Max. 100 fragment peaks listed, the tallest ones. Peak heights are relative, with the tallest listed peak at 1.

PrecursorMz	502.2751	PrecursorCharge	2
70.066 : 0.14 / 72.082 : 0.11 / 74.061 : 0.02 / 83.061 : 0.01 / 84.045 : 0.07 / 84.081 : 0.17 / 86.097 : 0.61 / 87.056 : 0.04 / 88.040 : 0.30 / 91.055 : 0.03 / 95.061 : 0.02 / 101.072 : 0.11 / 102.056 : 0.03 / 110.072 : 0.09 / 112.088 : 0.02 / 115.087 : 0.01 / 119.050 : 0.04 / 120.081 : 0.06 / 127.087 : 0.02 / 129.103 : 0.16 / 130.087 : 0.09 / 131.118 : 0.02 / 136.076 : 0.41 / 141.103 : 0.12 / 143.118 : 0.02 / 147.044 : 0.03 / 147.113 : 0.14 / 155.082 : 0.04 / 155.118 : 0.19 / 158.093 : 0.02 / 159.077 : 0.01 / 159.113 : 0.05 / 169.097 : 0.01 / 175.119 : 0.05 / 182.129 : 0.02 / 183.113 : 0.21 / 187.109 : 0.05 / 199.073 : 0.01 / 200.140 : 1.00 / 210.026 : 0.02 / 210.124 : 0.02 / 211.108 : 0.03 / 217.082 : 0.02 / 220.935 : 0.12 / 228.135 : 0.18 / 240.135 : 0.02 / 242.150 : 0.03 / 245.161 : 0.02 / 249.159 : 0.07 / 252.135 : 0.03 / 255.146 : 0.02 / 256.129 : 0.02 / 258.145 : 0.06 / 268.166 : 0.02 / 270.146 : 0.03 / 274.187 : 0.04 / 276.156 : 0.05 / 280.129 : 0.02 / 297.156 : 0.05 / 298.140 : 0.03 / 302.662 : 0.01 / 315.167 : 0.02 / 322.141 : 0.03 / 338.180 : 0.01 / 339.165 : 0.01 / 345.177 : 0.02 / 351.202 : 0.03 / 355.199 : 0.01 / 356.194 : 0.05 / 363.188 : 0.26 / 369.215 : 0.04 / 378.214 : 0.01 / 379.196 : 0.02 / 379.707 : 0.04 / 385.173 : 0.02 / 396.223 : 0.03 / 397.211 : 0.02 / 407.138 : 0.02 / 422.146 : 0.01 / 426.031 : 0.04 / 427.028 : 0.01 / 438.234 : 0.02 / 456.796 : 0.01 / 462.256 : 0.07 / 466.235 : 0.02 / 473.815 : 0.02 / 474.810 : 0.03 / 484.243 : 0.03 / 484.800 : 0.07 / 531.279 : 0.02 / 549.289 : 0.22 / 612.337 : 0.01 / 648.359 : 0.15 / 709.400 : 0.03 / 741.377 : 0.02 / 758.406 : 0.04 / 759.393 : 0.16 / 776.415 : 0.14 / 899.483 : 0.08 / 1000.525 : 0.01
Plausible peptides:
1. NIQVSVSEK	high, 99%
Molecular formula: C42H74N12O16
Calculated monoisotopic mass: 1002.5346 Da
Intensity explained: 59%
Cleavages seen: 7 of 8
Order taken from the database: N1-I2
Peak identities: 72.082 -> immonium V; 84.045 -> immonium E-H2O; 84.081 -> immonium K-NH3; 86.097 -> immonium L/I; 87.056 -> a1; 101.072 -> immonium Q; 102.056 -> immonium E; 129.103 -> y1-H2O; 130.087 -> y1-NH3; 147.113 -> y1; 159.113 -> internal VS-CO; 169.097 -> internal VS-H2O; 187.109 -> internal VS; 199.073 -> internal SE-H2O; 200.140 -> a2; 210.124 -> b2-H2O; 211.108 -> b2-NH3; 217.082 -> internal SE; 228.135 -> b2; 242.150 -> internal IQ; 258.145 -> y2-H2O; 276.156 -> y2; 297.156 -> internal QVS-H2O; 315.167 -> internal QVS; 338.180 -> b3-H2O; 339.165 -> b3-NH3; 345.177 -> y3-H2O; 356.194 -> b3; 363.188 -> y3; 379.707 -> y7-H2O(2+); 438.234 -> b4-NH3; 462.256 -> y4; 531.279 -> y5-H2O; 549.289 -> y5; 648.359 -> y6; 758.406 -> y7-H2O; 759.393 -> y7-NH3; 776.415 -> y7

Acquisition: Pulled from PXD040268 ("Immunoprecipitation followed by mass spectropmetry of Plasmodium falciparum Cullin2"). Taxonomy: Plasmodium falciparum 3D7. Sample details: material: asexual blood-stage parasites (saponin-isolated); genotype: PfCullin-2-cDDHA knock-in (HA-tagged); treatment: bait PfCullin-2-HA; extract: anti-HA immunoprecipitate. Proteins were cut into peptides with trypsin. Setup: Q Exactive HF, HCD.